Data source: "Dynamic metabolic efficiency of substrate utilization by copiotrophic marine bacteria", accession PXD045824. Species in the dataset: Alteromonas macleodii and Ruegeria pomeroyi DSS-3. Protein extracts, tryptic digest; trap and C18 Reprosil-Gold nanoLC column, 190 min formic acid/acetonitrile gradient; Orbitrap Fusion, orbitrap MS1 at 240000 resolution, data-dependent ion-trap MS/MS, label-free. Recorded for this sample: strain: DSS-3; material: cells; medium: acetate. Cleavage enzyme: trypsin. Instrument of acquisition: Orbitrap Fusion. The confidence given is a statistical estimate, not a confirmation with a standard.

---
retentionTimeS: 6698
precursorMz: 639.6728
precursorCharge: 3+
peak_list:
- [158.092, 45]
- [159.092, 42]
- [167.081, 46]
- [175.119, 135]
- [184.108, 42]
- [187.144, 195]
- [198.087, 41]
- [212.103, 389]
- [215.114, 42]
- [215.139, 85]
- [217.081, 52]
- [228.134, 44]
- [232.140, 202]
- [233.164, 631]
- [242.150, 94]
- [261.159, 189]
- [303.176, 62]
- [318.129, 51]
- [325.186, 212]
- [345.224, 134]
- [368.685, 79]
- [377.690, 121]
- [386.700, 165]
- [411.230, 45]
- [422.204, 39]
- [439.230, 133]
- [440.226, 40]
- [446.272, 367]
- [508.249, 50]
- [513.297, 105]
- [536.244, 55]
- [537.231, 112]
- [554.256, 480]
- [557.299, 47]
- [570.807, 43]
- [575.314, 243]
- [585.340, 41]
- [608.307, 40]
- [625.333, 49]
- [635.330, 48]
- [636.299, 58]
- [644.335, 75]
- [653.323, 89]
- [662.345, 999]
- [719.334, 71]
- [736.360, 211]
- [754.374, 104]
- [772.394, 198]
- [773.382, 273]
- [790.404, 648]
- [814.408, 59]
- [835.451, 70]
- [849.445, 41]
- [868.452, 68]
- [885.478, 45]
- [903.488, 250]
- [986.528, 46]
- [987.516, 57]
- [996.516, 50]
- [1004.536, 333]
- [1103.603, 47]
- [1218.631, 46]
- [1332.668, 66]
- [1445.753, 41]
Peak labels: [(175.119, "y1 +R"), (232.140, "y2 +G"), (345.224, "y3 +L"), (446.272, "y4 +T"), (575.314, "y5 +E"), (662.345, "y6 +S"), (790.404, "y7 +Q"), (903.488, "y8 +L"), (1004.536, "y9 +T"), (1103.603, "y10 +V"), (1218.631, "y11 +D"), (1332.668, "y12 +N"), (1445.753, "y13 +L"), (885.478, "y16(2+) +LPN"), (261.159, "b2 +FL"), (585.340, "b5 +PNL"), (814.408, "b7 +ND"), (158.092, "y1-NH3"), (215.114, "y2-NH3"), (557.299, "y5-H2O"), (644.335, "y6-H2O"), (772.394, "y7-H2O"), (773.382, "y7-NH3"), (386.700, "y7-H2O(2+)"), (986.528, "y9-H2O"), (987.516, "y9-NH3"), (996.516, "b9-H2O"), (233.164, "a2"), (184.108, "int PN-CO"), (187.144, "int TL-CO"), (212.103, "int PN"), (215.139, "int TL"), (217.081, "int SE"), (228.134, "int NL"), (242.150, "int LQ"), (318.129, "int SET"), (325.186, "int LPN"), (439.230, "int PNLN"), (554.256, "int PNLND"), (653.323, "int PNLNDV")]
Rank 1: FLPNLNDVTLQSETLGR
ID confidence: very high, 99%
Alternative assignments: -
PTMs: none | Molecular formula: C84H137N23O28 | Precursor neutral mass: 1915.997 Da | Residues the ladder does not order: P3-N4